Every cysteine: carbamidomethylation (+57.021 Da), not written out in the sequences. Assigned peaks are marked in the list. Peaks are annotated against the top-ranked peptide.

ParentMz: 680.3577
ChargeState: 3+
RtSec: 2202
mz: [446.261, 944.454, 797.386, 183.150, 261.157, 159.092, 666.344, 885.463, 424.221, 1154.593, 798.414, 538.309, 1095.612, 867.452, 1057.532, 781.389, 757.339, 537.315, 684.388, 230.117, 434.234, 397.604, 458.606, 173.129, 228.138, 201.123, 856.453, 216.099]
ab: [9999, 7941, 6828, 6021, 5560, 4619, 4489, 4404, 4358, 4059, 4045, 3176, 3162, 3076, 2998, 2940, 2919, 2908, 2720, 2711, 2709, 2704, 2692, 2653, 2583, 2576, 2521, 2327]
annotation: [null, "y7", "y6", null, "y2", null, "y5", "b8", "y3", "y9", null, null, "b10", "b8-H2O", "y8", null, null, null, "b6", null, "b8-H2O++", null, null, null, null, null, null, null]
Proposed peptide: KIEALENSPLFMEIYNK
Reliability: 99%
Modified residues: none
Chemical formula: C93H147N21O28S
Mass error: +3.3 ppm
Stretches of unproven order: K1-E6, N7-S8, E13-I14, N16-K17

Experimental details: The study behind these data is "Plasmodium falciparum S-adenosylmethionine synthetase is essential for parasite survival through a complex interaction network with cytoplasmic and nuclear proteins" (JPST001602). Sample conditions: organism: Plasmodium falciparum; strain: NF54; extract: streptavidin pull-down of biotinylated proteins; method: nanoLC-MS/MS Orbitrap Exploris 480 DDA positive mode. Cleaved with trypsin. Fragmentation | HCD.